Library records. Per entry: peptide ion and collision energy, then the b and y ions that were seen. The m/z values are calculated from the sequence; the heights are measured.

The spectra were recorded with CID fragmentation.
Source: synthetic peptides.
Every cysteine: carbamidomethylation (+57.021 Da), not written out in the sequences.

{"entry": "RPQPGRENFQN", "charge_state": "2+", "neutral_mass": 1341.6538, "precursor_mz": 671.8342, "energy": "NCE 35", "masses": [254.161, 382.220, 411.222, 541.778, 593.784, 605.807, 961.449, 1186.560], "heights": [10, 20, 30, 30, 50, 100, 30, 40], "annotation": ["b2", "b3", "b7++", "b9++", "y10++", "b10++", "y8", "y10"]}

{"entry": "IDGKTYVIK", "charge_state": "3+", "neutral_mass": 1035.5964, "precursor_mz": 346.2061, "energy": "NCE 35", "masses": [229.118, 359.265, 404.750, 462.263, 623.376], "heights": [6, 1, 39, 100, 1], "annotation": ["b2", "y3", "y7++", "y8++", "y5"]}

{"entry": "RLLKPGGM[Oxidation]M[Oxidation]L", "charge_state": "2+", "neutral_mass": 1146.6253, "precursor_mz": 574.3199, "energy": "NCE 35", "masses": [279.137, 383.277, 426.173, 435.255, 508.773, 511.371, 540.216, 637.268, 722.467, 765.363, 869.503, 991.531], "heights": [4, 18, 4, 7, 18, 100, 2, 69, 5, 9, 7, 5], "annotation": ["y2", "b3", "y3", "b8++", "b9++", "b4", "y5", "y6", "b7", "y7", "b8", "y9"]}

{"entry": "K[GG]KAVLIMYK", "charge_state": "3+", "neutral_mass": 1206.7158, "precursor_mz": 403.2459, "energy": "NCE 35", "masses": [147.113, 221.642, 271.176, 277.654, 310.176, 327.719, 334.196, 371.240, 384.261, 441.217, 442.277, 449.781, 483.296, 531.312, 541.346, 554.301, 654.430, 667.385, 965.585], "heights": [2, 1, 6, 14, 5, 17, 10, 4, 100, 22, 8, 2, 1, 6, 10, 24, 8, 8, 1], "annotation": ["y1", "b3++", "b4++", "y4++", "y2", "b5++", "y5++", "b2", "b6++", "y3", "b3", "b7++", "y8++", "b8++", "b4", "y4", "b5", "y5", "y8"]}

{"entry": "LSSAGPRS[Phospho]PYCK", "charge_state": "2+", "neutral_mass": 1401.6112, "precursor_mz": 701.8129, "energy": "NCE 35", "masses": [288.155, 307.143, 359.193, 416.214, 445.683, 470.207, 494.210, 513.267, 522.720, 548.745, 558.239, 567.260, 601.755, 628.760, 645.271, 669.368, 734.258, 836.366, 890.359, 987.412, 1044.433, 1096.482, 1115.470, 1256.513], "heights": [2, 14, 3, 2, 1, 6, 2, 2, 23, 5, 10, 100, 33, 8, 15, 20, 4, 20, 3, 7, 7, 17, 4, 13], "annotation": ["b3", "y2", "b4", "b5", "y6++", "y3", "y7++", "b6", "y8++", "b10++", "y9++", "y4", "y10++", "b11++", "y11++", "b7", "y5", "b8", "y6", "y7", "y8", "b10", "y9", "b11"]}

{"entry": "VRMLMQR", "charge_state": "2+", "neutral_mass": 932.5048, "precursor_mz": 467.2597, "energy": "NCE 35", "masses": [175.119, 250.654, 256.177, 303.178, 316.175, 339.675, 380.204, 387.217, 417.725, 434.218, 500.301, 547.302, 631.342, 678.343, 759.400], "heights": [39, 4, 21, 12, 3, 6, 4, 12, 24, 54, 22, 33, 48, 100, 63], "annotation": ["y1", "b4++", "b2", "y2", "b5++", "y5++", "b6++", "b3", "y6++", "y3", "b4", "y4", "b5", "y5", "b6"]}

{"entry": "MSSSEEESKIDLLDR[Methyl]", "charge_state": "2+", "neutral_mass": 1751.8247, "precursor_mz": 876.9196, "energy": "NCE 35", "masses": [304.162, 393.144, 417.246, 487.287, 498.203, 522.186, 530.330, 551.809, 554.745, 612.258, 616.330, 645.357, 651.229, 668.800, 680.851, 724.367, 725.343, 758.441, 767.883, 780.272, 782.856, 811.399, 867.304, 886.536, 973.568, 995.399, 1102.610, 1108.483, 1223.510, 1231.653, 1336.594, 1360.695, 1447.728, 1449.678, 1534.760, 1564.705], "heights": [4, 2, 10, 5, 3, 5, 48, 2, 4, 5, 7, 62, 4, 1, 10, 23, 6, 56, 40, 8, 5, 33, 100, 20, 61, 7, 39, 18, 36, 39, 7, 8, 4, 7, 2, 31], "annotation": ["y2", "b4", "y3", "y8++", "b9++", "b5", "y4", "y9++", "b10++", "b11++", "y10++", "y5", "b6", "b12++", "y11++", "y12++", "b13++", "y6", "y13++", "b7", "b14++", "y14++", "b8", "y7", "y8", "b9", "y9", "b10", "b11", "y10", "b12", "y11", "y12", "b13", "y13", "b14"]}

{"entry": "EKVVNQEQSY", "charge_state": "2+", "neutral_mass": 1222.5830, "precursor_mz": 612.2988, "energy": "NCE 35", "masses": [182.081, 258.145, 269.113, 349.695, 357.213, 397.172, 414.217, 456.282, 478.246, 521.762, 526.214, 547.777, 570.325, 654.273, 698.383, 768.316, 827.426, 867.384, 955.484, 966.453, 1042.516], "heights": [13, 12, 43, 3, 11, 12, 1, 47, 7, 64, 25, 7, 11, 18, 22, 100, 18, 11, 46, 24, 9], "annotation": ["y1", "b2", "y2", "b6++", "b3", "y3", "b7++", "b4", "b8++", "b9++", "y4", "y9++", "b5", "y5", "b6", "y6", "b7", "y7", "b8", "y8", "b9"]}

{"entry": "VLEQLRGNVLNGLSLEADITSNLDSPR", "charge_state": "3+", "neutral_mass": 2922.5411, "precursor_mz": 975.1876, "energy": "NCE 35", "masses": [272.172, 359.204, 455.759, 474.231, 587.315, 647.367, 701.358, 703.909, 715.860, 739.446, 747.425, 759.376, 788.390, 796.468, 803.967, 844.429, 868.489, 889.437, 901.450, 904.007, 910.510, 957.992, 961.521, 1002.521, 1009.579, 1018.063, 1068.587, 1093.058, 1112.103, 1117.548, 1122.663, 1169.124, 1171.109, 1188.585, 1225.666, 1236.706, 1283.180, 1293.727, 1317.628, 1326.696, 1375.222, 1406.811, 1430.712, 1493.844, 1517.744, 1606.927, 1735.970, 1807.007], "heights": [1, 23, 3, 11, 10, 3, 24, 3, 1, 6, 4, 2, 39, 2, 5, 1, 13, 47, 2, 12, 4, 9, 16, 9, 20, 25, 31, 2, 13, 18, 8, 5, 4, 13, 36, 6, 100, 1, 24, 64, 2, 9, 3, 3, 4, 3, 1, 1], "annotation": ["y2", "y3", "b8++", "y4", "y5", "b12++", "y6", "b13++", "y13++", "b6", "b14++", "y14++", "y7", "b7", "b15++", "y16++", "b16++", "y8", "y17++", "b17++", "b8", "y18++", "b18++", "y9", "b9", "b19++", "b20++", "y21++", "b21++", "y10", "b10", "b22++", "y22++", "y11", "b23++", "b11", "b24++", "b12", "y12", "b25++", "b26++", "b13", "y13", "b14", "y14", "b15", "b16", "b17"]}

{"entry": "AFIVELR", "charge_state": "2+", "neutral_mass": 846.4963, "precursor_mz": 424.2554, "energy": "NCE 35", "masses": [175.119, 219.113, 288.203, 315.203, 332.197, 388.737, 417.246, 431.265, 516.314, 560.308, 629.398, 673.392], "heights": [7, 49, 15, 20, 38, 4, 19, 3, 71, 8, 100, 9], "annotation": ["y1", "b2", "y2", "y5++", "b3", "y6++", "y3", "b4", "y4", "b5", "y5", "b6"]}